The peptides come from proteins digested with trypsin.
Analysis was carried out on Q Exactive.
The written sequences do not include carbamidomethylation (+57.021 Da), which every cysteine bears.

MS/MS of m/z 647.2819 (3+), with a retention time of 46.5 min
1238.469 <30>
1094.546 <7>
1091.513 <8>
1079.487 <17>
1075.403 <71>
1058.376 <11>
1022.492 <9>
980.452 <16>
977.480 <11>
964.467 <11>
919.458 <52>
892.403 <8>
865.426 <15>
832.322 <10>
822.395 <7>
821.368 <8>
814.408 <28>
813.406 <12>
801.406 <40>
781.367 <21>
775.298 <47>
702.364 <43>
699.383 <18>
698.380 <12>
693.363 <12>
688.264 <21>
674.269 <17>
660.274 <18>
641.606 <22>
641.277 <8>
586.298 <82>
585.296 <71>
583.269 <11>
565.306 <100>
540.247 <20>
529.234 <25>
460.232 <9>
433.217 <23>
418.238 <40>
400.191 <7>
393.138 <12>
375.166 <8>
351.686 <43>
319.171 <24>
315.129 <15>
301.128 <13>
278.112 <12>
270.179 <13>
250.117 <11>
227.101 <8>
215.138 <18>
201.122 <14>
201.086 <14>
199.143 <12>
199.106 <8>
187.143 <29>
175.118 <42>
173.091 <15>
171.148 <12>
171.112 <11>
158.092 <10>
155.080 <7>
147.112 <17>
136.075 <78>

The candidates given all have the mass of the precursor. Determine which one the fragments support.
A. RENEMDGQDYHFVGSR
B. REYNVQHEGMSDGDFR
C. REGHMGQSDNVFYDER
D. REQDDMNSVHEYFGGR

Candidate A. In terms of matched b and y ions, the counts are 18 for A, 1 for B, 2 for C and 5 for D.

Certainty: firm, 99%
Fragment ions:
ion	m/z
imm(Y)	136.075
y1-NH3	158.092
y1	175.118
internal-YH	301.128
y3	319.171
y6++	351.686
b3	400.191
y4	418.238
y7++	433.217
b4	529.234
y5	565.306
y10++	583.269
prec-H2O+++	641.277
prec-NH3+++	641.606
b5	660.274
b11++	688.264
y6	702.364
b6	775.298
b7	832.322
y7	865.426
y8	980.452
b9-NH3	1058.376
b9	1075.403
b10	1238.469